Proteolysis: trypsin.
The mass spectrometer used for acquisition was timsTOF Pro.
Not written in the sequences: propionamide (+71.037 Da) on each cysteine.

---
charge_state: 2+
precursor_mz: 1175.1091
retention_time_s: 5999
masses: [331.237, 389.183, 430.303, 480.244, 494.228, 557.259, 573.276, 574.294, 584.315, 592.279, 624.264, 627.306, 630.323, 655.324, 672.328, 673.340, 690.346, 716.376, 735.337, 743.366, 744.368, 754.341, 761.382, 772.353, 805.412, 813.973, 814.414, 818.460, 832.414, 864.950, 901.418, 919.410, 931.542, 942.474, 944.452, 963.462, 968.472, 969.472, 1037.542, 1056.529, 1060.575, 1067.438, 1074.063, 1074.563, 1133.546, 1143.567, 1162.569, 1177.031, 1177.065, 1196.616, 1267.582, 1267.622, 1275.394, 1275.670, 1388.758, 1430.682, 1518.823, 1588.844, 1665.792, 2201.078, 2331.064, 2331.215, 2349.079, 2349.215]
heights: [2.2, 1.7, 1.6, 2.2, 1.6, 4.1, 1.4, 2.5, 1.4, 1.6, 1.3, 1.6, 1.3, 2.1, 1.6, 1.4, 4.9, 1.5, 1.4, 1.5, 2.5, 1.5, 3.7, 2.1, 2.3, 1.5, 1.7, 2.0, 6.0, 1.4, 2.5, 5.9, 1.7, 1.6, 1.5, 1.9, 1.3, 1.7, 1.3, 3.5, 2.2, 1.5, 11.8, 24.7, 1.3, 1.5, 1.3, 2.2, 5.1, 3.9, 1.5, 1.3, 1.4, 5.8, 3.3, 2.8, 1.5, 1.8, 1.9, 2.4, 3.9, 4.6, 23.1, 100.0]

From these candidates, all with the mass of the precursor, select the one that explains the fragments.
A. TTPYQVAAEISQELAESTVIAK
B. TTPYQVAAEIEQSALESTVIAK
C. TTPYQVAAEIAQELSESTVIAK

The peptide is TTPYQVAAEISQELAESTVIAK (A). How many b and y ions match? 13 for A, 11 for B and 10 for C.

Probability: 0.99
Assigned peaks: y3 at 331.237; int. PYQ at 389.183; y4 at 430.303; b5-H2O at 573.276; int. PYQVAA at 630.323; b6-H2O at 672.328; b6 at 690.346; b7-H2O at 743.366; b7-NH3 at 744.368; b7 at 761.382; b8-H2O at 814.414; y8 at 818.460; b8 at 832.414; y9 at 931.542; b9-NH3 at 944.452; b10-H2O at 1056.529; y10 at 1060.575; y20²⁺ at 1074.063; b10 at 1074.563; b11-H2O at 1143.567; y12 at 1275.670; y13 at 1388.758; y15 at 1588.844; precursor at 2349.215